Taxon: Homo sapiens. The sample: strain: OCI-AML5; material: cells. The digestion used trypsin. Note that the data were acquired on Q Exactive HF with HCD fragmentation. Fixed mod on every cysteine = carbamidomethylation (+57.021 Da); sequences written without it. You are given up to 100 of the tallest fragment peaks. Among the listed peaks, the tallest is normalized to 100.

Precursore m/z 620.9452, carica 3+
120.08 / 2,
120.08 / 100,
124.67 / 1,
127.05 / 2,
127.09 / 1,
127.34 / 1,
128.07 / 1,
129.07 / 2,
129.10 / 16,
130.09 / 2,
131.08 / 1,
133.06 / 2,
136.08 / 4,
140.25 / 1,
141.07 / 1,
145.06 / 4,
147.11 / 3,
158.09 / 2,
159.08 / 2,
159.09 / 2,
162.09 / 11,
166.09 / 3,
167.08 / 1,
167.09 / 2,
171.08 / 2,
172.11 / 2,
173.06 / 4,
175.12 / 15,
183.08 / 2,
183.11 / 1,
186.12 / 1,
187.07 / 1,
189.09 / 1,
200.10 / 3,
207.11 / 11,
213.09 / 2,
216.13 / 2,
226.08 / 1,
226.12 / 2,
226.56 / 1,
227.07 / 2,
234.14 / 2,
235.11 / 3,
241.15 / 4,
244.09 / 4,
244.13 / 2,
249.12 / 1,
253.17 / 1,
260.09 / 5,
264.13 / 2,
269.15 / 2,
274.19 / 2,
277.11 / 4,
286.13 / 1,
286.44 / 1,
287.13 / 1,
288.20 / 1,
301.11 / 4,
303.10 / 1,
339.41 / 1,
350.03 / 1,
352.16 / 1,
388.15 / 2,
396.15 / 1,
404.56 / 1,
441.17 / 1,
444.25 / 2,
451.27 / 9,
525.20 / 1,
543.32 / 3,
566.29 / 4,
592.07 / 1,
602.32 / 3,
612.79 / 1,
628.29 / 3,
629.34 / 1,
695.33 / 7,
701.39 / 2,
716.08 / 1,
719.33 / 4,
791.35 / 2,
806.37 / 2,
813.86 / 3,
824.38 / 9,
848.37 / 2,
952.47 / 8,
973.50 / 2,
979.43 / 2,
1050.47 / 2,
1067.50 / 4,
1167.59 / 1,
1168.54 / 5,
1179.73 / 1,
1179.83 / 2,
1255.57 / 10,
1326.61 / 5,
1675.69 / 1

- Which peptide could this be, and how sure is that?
  * FSGDQASTDKEEDYIR (confidence 0.99)

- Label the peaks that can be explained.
  - 120.08: F immonium
- 127.05: internal SG-H2O
- 131.08: internal AS-CO
- 136.08: Y immonium
- 141.07: internal AS-H2O
- 145.06: internal SG
- 158.09: y1-NH3
- 159.08: internal AS
- 171.08: internal ST-H2O
- 172.11: internal QA-CO
- 173.06: internal GD
- 175.12: y1
- 189.09: internal ST
- 200.10: internal QA
- 207.11: a2
- 216.13: internal DK-CO
- 235.11: b2
- 244.09: internal DQ
- 244.13: internal DK
- 260.09: internal SGD
- 264.13: a3
- 287.13: internal QAS
- 288.20: y2
- 301.11: internal GDQ
- 388.15: internal SGDQ
- 451.27: y3
- 566.29: y4
- 628.29: y10(2+)
- 695.33: y5
- 719.33: y12-NH3(2+)
- 806.37: y6-H2O
- 813.86: y14(2+)
- 824.38: y6
- 848.37: y15-H2O(2+)
- 952.47: y7
- 1050.47: y8-NH3
- 1067.50: y8
- 1168.54: y9
- 1255.57: y10
- 1326.61: y11

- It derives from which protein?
  Ribonuclease H2 subunit B (RNASEH2B, Q5TBB1), residues 195 to 210.

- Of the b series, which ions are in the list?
  b2.

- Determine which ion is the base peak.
  m/z 120.08 represents F immonium, namely the immonium ion of phenylalanine.

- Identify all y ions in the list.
  y1, y2, y3, y4, y5, y6, y7, y8, y9, y10, y11 and y14.